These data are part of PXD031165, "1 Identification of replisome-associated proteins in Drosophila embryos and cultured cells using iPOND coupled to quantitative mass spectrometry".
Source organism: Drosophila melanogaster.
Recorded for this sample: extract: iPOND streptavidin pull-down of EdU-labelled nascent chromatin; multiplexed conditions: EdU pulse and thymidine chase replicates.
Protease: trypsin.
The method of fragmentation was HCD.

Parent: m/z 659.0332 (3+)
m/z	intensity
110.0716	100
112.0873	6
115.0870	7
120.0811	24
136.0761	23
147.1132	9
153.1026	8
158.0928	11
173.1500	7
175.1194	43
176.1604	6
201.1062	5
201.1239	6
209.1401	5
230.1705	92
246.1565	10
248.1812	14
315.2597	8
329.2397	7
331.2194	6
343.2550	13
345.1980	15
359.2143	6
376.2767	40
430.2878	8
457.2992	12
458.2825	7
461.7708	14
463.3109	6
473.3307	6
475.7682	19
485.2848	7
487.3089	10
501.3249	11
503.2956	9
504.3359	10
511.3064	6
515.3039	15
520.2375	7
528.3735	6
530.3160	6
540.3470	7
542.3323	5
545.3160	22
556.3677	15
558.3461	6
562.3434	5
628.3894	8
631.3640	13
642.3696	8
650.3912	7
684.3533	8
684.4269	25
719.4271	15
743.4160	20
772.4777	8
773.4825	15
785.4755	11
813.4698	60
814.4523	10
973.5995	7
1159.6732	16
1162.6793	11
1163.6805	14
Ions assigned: y(1) = 376.2767, y(2) = 504.3359, y(4) = 719.4271, b(1) = 359.2143, b(3) = 515.3039, b(4) = 628.3894, b(5) = 743.4160, b(6) = 814.4523, a(1) = 331.2194, a(3) = 487.3089, tag ion = 230.1705
First choice: (+229.16)-EGVLDASGNALSQQK(+229.16), probability 90%
Mods: a TMT 6/10/11-plex tag on the N-terminus and a TMT 6/10/11-plex tag on K15
Elemental formula: C78[13C]8H145N21[15N]2O29
Calculated monoisotopic mass: 1974.0788 Da
Precursor mass error: -0.5 ppm
Matched intensity: 24%
Bonds covered: 8 of 14
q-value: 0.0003
Measured neutral mass: 1974.078 Da